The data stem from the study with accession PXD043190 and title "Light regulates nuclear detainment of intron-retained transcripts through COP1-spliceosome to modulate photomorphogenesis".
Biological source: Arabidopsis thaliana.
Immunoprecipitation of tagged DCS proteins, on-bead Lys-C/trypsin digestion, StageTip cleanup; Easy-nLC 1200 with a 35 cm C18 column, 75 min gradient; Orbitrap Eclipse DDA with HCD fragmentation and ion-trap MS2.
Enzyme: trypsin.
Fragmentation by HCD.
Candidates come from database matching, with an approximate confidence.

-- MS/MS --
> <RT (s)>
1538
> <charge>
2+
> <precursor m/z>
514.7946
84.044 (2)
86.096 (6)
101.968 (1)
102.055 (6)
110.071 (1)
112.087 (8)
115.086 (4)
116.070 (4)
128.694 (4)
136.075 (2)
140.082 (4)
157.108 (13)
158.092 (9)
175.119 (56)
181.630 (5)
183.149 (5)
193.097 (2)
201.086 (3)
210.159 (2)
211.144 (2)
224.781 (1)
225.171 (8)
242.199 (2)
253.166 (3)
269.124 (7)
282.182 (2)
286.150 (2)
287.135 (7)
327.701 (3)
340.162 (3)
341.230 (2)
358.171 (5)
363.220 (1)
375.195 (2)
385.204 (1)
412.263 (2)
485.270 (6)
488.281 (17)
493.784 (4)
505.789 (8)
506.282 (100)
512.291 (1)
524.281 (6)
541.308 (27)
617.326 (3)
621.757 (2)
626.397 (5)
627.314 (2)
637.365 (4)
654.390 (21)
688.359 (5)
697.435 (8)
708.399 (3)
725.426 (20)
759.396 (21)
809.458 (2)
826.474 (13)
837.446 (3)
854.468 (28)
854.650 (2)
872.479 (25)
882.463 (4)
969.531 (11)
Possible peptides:
1. RLAAELAER (confidence 0.99)
Molecular formula: C43H77N15O14 | Mass error: -2.7 ppm | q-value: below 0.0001 | Measured neutral mass: 1027.575 Da
Ions assigned:
506.282,precursor-NH3++
175.119,y1
854.468,b8
541.308,b5
872.479,y8
654.390,b6
759.396,y7
725.426,b7
488.281,y4
157.108,y1-H2O
826.474,a8
158.092,y1-NH3
112.087,immonium R-NH3
697.435,a7
505.789,precursor-H2O++
287.135,y2-NH3
102.055,immonium E
524.281,b5-NH3
86.096,immonium L/I
688.359,y6
626.397,a6
358.171,y3-NH3
637.365,b6-NH3
253.166,b2-NH3
708.399,b7-NH3
201.086,int. AE
617.326,y5
837.446,b8-NH3
327.701,b6++
84.044,immonium E-H2O
412.263,b4
242.199,a2
341.230,b3
286.150,y2-H2O
375.195,y3
385.204,int. LAAE
363.220,b7++